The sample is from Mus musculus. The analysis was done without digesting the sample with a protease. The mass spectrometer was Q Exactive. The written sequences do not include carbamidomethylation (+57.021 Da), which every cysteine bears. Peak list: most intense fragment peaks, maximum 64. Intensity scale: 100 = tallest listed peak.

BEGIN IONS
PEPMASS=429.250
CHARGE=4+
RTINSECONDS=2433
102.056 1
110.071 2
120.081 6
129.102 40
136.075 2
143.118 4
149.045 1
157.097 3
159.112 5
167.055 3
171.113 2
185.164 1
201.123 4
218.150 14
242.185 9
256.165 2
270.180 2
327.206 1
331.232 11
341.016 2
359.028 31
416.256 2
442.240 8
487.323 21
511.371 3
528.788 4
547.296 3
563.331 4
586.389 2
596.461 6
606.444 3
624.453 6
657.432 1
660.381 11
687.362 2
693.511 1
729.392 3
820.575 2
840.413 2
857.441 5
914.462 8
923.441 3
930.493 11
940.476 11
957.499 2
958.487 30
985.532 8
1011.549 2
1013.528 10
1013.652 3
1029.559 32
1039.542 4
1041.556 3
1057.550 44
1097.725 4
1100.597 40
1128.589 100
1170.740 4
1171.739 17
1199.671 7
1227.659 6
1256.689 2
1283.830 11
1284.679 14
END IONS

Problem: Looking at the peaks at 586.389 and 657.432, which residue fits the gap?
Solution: Gap of 71.043 observed, consistent with residue mass 71.037 for alanine (A).

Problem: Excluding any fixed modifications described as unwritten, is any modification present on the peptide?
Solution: Modifications to report: none.

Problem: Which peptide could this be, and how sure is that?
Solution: AVRDMRQTVAVGVIKA - 99%

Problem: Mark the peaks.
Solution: {"129.102": "internal-VG-CO", "143.118": "a2", "157.097": "internal-VG", "171.113": "b2", "201.123": "y2-NH3", "218.150": "y2", "242.185": "internal-IK", "256.165": "internal-VGV", "270.180": "internal-VAV", "331.232": "y3", "442.240": "b4", "487.323": "y5", "586.389": "y6", "657.432": "y7", "840.413": "b7-NH3", "857.441": "b7", "930.493": "a8", "940.476": "b8-H2O", "958.487": "b8", "1029.559": "a9", "1039.542": "b9-H2O", "1057.550": "b9", "1100.597": "a10", "1128.589": "b10", "1199.671": "a11", "1227.659": "b11", "1256.689": "a12", "1284.679": "b12"}

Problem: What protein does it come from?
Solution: Elongation factor 1-alpha 1 (Eef1a1, P10126), residues 425 to 440.

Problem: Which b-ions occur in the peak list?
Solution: b2, b4, b7, b8, b9, b10, b11 and b12.

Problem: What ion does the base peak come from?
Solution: Assignment for m/z 1128.589: b10, i.e. the first 10 residues (AVRDMRQTVA), charge 1+.